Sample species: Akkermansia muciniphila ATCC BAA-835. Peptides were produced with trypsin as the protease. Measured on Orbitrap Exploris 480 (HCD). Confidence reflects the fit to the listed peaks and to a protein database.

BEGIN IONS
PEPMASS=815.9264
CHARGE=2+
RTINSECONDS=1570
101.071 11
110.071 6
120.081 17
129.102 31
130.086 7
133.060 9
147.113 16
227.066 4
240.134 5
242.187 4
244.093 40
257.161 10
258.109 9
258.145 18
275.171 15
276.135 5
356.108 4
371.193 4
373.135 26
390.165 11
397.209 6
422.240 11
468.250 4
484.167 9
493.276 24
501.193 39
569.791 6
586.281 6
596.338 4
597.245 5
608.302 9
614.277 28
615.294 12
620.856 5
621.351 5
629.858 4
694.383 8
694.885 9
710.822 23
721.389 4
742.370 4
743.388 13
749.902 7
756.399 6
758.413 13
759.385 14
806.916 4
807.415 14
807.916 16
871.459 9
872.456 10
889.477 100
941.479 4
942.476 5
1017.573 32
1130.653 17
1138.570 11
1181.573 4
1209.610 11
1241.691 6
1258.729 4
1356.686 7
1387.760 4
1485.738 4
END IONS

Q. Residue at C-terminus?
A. Lysine, K.

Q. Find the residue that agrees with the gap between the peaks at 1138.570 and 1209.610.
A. The gap amounts to 71.040; the matching residue is alanine (A) at residue mass 71.037.

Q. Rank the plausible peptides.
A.
- DQEQLKPALDAFQK, 0.99

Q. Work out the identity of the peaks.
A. 101.071 = imm(Q), 120.081 = imm(F), 129.102 = y1-18, 130.086 = y1-17, 147.113 = y1, 227.066 = b2-17, 242.187 = LK internal, 244.093 = b2, 257.161 = y2-18, 258.109 = QE internal, 258.145 = y2-17, 275.171 = y2, 276.135 = FQ internal, 356.108 = b3-17, 371.193 = EQL internal, 373.135 = b3, 397.209 = PALD internal, 422.240 = y3, 484.167 = b4-17, 493.276 = y4, 501.193 = b4, 569.791 = b10^2+, 586.281 = a5, 597.245 = b5-17, 608.302 = y5, 614.277 = b5, 620.856 = y11-18^2+, 621.351 = y11-17^2+, 629.858 = y11^2+, 694.383 = y12^2+, 694.885 = y12^2+ isotope, 721.389 = y6, 742.370 = b6, 749.902 = y13-17^2+, 758.413 = y13^2+, 806.916 = prec-18^2+, 807.415 = prec-17^2+, 807.916 = prec-17^2+ isotope, 871.459 = y8-18, 872.456 = y8-17, 889.477 = y8, 1017.573 = y9, 1130.653 = y10, 1138.570 = b10, 1209.610 = b11, 1241.691 = y11-17, 1356.686 = b12, 1387.760 = y12

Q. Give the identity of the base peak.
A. Identity of m/z 889.477: y8 - the last 8 residues (PALDAFQK), charge 1+.

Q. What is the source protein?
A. Peptidyl-prolyl cis-trans isomerase (Amuc_1282, B2URM2), residues 95 to 108.

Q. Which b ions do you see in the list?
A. b2, b3, b4, b5, b6, b10, b11 and b12.